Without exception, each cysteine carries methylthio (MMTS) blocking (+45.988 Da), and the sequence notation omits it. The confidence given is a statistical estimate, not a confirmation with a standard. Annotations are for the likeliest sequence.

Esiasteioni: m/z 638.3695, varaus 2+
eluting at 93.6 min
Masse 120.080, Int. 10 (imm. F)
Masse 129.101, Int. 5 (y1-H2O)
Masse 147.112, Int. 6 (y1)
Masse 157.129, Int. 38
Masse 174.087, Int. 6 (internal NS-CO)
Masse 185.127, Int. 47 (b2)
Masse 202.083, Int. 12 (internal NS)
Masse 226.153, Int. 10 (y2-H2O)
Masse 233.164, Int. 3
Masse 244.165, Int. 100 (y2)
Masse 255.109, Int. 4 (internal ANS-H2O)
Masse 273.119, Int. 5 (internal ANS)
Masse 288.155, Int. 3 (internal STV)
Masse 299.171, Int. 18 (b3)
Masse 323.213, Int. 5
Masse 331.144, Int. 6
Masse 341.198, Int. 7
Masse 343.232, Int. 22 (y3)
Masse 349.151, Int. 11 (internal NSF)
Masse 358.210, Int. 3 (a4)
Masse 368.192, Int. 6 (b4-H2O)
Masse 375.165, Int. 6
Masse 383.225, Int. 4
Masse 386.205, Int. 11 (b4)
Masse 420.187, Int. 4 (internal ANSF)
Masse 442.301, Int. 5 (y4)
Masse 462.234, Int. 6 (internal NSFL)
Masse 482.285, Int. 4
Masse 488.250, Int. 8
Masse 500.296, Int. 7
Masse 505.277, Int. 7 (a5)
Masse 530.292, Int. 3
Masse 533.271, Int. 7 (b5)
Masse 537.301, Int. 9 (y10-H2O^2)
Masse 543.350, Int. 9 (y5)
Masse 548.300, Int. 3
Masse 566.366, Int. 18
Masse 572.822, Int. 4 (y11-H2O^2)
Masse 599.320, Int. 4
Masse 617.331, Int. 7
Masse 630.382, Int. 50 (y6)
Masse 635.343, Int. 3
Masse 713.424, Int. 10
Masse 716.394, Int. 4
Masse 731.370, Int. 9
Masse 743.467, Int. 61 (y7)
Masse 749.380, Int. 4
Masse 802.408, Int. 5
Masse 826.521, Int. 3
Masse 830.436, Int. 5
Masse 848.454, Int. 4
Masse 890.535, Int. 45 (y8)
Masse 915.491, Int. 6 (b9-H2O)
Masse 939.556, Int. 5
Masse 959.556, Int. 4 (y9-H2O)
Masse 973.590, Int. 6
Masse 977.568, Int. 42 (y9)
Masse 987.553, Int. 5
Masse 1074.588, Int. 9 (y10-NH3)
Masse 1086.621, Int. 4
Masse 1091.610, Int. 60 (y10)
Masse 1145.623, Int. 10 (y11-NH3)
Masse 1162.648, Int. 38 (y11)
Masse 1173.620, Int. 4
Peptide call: IANSFLSTVVPK
Conf.: 99%
Modifications: none
Chemical formula: C59H98N14O17
Calculated monoisotopic mass: 1274.7234 Da
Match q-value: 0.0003
Order not shown by the fragments: none

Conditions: Digestion of the proteins employed trypsin. MS used: LTQ Orbitrap Elite.